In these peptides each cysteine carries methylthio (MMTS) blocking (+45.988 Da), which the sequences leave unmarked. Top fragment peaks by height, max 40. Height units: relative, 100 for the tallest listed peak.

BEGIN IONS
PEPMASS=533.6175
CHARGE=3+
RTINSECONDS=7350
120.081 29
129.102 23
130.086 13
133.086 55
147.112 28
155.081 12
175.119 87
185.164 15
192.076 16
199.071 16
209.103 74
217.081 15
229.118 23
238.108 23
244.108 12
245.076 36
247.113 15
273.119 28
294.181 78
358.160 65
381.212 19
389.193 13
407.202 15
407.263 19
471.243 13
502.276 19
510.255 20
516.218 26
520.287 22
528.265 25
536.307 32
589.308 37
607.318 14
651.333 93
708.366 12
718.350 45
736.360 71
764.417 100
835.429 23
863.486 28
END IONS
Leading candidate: AHPTLSEVLDELFK
Estimated confidence: secure, 99%
Molecular formula: C73H115N17O23; Monoisotopic mass: 1597.8352 Da; Share of listed intensity explained: 75%; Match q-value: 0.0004; Cleavage: one end was not made by the enzyme
Peak labels: 764.417 -> y6, 651.333 -> y5, 294.181 -> y2, 209.103 -> b2, 736.360 -> b7, 358.160 -> int. LDE, 718.350 -> b7-H2O, 589.308 -> b6-H2O, 245.076 -> int. DE, 536.307 -> y4, 120.081 -> immonium F, 147.112 -> y1, 863.486 -> y7, 528.265 -> int. PTLSE, 835.429 -> b8, 229.118 -> int. EV, 129.102 -> y1-H2O, 520.287 -> b5, 502.276 -> b5-H2O, 407.263 -> y3, 199.071 -> int. SE-H2O, 407.202 -> b4, 217.081 -> int. SE, 607.318 -> b6, 471.243 -> int. LDEL, 130.086 -> y1-NH3, 389.193 -> b4-H2O, 708.366 -> a7

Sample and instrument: Species sampled: Marchantia polymorpha. Protease used: trypsin. These are HCD spectra acquired on Orbitrap Exploris 480.